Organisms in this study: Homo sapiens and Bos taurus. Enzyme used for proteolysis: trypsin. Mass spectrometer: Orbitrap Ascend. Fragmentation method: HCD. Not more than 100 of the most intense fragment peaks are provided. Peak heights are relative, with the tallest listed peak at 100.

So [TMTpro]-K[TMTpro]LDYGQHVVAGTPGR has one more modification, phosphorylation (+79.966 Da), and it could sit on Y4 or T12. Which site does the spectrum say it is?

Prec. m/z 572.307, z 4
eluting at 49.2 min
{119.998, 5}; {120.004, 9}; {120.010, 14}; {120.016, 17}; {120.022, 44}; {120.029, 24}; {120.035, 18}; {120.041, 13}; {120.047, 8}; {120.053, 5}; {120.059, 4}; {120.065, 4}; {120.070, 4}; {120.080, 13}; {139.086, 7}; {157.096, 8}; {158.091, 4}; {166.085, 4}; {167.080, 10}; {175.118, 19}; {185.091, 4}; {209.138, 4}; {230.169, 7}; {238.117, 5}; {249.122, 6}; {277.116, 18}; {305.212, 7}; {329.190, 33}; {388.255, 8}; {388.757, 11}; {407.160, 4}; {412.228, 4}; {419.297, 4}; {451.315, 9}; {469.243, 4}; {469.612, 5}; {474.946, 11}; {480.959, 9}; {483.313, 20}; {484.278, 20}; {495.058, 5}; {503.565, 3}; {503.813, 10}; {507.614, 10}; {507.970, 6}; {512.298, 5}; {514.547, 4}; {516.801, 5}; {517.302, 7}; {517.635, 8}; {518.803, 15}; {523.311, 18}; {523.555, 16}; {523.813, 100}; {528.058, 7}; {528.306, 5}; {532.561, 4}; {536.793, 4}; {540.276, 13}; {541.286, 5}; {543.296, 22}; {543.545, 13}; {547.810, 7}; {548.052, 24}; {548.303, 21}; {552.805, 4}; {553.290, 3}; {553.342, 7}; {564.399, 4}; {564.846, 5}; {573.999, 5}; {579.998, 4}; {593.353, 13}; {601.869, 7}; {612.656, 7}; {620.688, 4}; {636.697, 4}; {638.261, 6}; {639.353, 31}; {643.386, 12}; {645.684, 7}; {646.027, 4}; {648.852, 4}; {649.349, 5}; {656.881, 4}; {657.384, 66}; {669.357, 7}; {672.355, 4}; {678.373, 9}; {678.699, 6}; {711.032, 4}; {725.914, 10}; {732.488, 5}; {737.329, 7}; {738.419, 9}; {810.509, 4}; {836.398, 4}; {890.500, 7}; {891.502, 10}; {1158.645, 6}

So it is T12: [TMTpro]-K[TMTpro]LDYGQHVVAGT[Phospho]PGR. The ion evidence from b7+++ at 484.278, b5++ at 593.353 and b6++ at 657.384 matches a modified T12 and not a modification on Y4.

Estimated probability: 99%
Ions assigned:
- 175.12: y1
- 329.19: y3
- 638.26: y6
- 737.33: y7
- 836.40: y8
- 483.31: b3++
- 564.85: b4++
- 593.35: b5++
- 657.38: b6++
- 725.91: b7++
- 484.28: b7+++
- 517.30: b8+++
- 574.00: b10+++
- 158.09: y1-NH3
- 412.23: y4-H3PO4
- 639.35: y7-H3PO4
- 738.42: y8-H3PO4
- 547.81: precursor-H3PO4++++
- 305.21: whole tag
- 517.64: b8+++ iso1